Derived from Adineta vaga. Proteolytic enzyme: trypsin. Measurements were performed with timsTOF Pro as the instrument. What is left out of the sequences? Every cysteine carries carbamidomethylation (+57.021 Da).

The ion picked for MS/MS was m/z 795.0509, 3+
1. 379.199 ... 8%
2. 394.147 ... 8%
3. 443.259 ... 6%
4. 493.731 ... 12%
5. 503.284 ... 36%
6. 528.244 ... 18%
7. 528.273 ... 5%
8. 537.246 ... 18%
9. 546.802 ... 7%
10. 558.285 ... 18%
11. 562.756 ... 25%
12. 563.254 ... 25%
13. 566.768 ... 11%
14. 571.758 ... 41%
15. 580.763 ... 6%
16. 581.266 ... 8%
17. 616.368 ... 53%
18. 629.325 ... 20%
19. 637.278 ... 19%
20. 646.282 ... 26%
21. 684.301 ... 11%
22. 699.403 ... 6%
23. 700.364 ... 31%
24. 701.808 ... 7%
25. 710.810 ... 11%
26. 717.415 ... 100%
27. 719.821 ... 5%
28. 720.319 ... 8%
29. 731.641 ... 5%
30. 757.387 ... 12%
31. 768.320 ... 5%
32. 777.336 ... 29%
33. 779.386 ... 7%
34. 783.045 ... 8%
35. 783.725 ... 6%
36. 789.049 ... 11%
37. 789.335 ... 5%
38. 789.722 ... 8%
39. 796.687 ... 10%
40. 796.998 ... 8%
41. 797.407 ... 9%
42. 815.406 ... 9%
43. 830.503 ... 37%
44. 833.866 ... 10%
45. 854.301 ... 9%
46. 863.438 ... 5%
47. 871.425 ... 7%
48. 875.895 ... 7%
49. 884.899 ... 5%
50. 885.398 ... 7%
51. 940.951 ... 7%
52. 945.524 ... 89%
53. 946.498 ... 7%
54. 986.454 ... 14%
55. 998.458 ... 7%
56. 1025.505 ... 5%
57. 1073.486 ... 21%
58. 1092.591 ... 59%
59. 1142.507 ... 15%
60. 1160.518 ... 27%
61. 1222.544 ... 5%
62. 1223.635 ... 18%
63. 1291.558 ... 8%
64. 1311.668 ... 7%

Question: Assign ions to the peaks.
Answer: 503.28 -> y4, 616.37 -> y5, 717.42 -> y6, 830.50 -> y7, 945.52 -> y8, 1092.59 -> y9, 546.80 -> y9^2, 1223.64 -> y10, 443.26 -> b5, 558.29 -> b6, 629.33 -> b7, 700.36 -> b8, 757.39 -> b9, 379.20 -> b9^2, 871.43 -> b11, 986.45 -> b12, 493.73 -> b12^2, 1073.49 -> b13, 537.25 -> b13^2, 1160.52 -> b14, 580.76 -> b14^2, 1291.56 -> b15, 646.28 -> b15^2, 719.82 -> b16^2, 777.34 -> b17^2, 833.87 -> b18^2, 940.95 -> b20^2, 998.46 -> b21^2, 699.40 -> y6-18, 528.24 -> b13-18^2, 1142.51 -> b14-18, 571.76 -> b14-18^2, 637.28 -> b15-18^2, 710.81 -> b16-18^2, 768.32 -> b17-18^2, 875.90 -> b19-17^2, 789.05 -> precursor-18^3, 581.27 -> b14^2 13C, 720.32 -> b16^2 13C

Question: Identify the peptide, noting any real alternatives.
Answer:
#1 KAAATDAAGGGDSSMFDITLDQLK (prob. 99%)